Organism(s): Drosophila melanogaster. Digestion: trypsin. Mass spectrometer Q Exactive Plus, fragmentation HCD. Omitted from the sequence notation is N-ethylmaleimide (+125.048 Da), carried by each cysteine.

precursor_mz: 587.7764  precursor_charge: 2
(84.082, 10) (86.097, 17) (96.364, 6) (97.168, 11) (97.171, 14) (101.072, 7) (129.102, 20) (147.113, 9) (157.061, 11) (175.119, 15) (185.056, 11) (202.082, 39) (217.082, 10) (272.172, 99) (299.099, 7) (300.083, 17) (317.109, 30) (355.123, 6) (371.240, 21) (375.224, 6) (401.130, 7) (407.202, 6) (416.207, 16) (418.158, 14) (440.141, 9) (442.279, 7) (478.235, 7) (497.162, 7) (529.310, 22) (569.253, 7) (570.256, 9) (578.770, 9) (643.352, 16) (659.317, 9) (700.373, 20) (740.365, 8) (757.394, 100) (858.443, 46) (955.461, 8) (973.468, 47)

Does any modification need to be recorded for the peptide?
None.

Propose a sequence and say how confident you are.
SNDTGGNSAVPR
Estimated probability: 99%
Other contenders: none

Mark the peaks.
175.119 → y1
185.056 → b2-NH3
202.082 → b2
217.082 → internal DT
272.172 → y2
299.099 → b3-H2O
300.083 → b3-NH3
317.109 → b3
371.240 → y3
401.130 → b4-NH3
418.158 → b4
442.279 → y4
478.235 → y10-H2O 2+
529.310 → y5
578.770 → prec-H2O 2+
643.352 → y6
700.373 → y7
740.365 → y8-NH3
757.394 → y8
858.443 → y9
955.461 → y10-H2O
973.468 → y10

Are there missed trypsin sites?
None.

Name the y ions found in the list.
y1, y2, y3, y4, y5, y6, y7, y8, y9 and y10.

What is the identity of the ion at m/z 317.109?
m/z: 317.109 | Ion: b3 | Description: the first 3 residues (SND), charge 1+

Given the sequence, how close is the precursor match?
Error in ppm: +0.7 (calculated m/z 587.7760).